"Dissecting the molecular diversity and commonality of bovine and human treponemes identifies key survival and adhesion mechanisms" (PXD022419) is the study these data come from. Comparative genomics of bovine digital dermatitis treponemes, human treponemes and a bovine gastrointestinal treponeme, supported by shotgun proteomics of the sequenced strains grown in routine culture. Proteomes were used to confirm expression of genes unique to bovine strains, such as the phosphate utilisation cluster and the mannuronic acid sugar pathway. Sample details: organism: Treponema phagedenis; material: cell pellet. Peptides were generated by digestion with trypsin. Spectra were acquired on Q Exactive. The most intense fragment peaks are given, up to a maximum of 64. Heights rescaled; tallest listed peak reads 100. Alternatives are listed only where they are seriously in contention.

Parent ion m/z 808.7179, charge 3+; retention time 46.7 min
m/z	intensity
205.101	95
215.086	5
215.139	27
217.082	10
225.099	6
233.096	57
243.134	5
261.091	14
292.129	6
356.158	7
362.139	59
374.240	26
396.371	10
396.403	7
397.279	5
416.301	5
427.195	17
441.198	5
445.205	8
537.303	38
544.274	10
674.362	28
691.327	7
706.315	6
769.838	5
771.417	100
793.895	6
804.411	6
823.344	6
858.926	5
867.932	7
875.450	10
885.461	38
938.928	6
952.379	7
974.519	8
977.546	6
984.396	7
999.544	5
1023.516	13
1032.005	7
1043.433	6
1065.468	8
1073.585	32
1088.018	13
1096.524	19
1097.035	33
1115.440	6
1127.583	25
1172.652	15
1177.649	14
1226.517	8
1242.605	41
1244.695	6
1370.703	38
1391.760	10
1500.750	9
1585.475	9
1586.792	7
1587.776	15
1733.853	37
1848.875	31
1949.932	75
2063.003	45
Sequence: TMEITDFSEKDEINPHYGAVK [almost certain, 99%]
PTMs: none
Molecular formula: C106H162N26O37S
Mass error: +0.2 ppm
Matched intensity: 74%
Cleavages seen: 14 of 20
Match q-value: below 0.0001
Protein match: ABC transporter permease (FUT82_05585, A0A0B7H1P9)
Residues: 82-102
Stretches of unproven order: T1-M2, S8-E9, E12-I13, G18-K21
Marked peaks: a2+ 205.101; b2-H2O+ 215.086; internal IT 215.139; internal TD 217.082; b2+ 233.096; internal EI 243.134; internal ME 261.091; internal YGA 292.129; b3+ 362.139; y4+ 374.240; y5+ 537.303; y6+ 674.362; y7+ 771.417; y14++ 793.895; y15-NH3++ 858.926; y8+ 885.461; y18++ 1032.005; y19-NH3++ 1088.018; y19++ 1096.524; y19++ M+1 1097.035; y10+ 1127.583; y11+ 1242.605; y12+ 1370.703; y14+ 1586.792; y15+ 1733.853; y16+ 1848.875; y17+ 1949.932; y18+ 2063.003